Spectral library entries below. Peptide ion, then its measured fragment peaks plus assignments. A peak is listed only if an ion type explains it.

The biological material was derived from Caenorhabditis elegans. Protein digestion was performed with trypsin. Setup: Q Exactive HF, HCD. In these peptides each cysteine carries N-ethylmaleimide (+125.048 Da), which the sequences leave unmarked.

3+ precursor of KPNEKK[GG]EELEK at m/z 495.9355
129.102 90 y1-H2O
130.086 30 y1-NH3
147.113 37 y1
212.103 13 int(PN)
226.155 16 b2
258.145 7 y2-H2O
276.155 11 y2
341.146 4 int(PNE)
389.240 9 y3
445.235 4 y6++
453.237 10 y10+++
453.571 11 y10+++ 13C
469.239 4 b4
484.763 4 b7++
489.932 7 parent-H2O+++
490.260 64 parent-NH3+++
518.284 3 y4
549.284 3 b8++
596.820 3 b9-H2O++
597.331 7 b5
605.825 9 b9++
630.826 15 y9++
631.327 15 y9++ 13C
647.324 11 y5
661.340 8 b10-H2O++
670.347 25 b10++
679.352 100 y10++
889.463 3 y6
1146.594 3 y8
Est. probability: 99%

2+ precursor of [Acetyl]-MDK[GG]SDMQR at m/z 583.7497
84.045 3 imm(Q-NH3)
88.040 3 imm(D)
104.053 18 imm(M)
146.063 34 a1
174.058 25 b1
175.119 22 y1
303.177 11 y2
358.172 14 int(DK[GG])
431.197 3 y6-NH3++
434.218 28 y3
439.711 17 y6++
445.205 5 int(DK[GG]S)
497.225 18 y7++
549.245 24 y4
574.745 5 parent-H2O++
636.277 100 y5
878.416 10 y6
975.437 3 y7-H2O
993.442 26 y7
Est. probability: 99%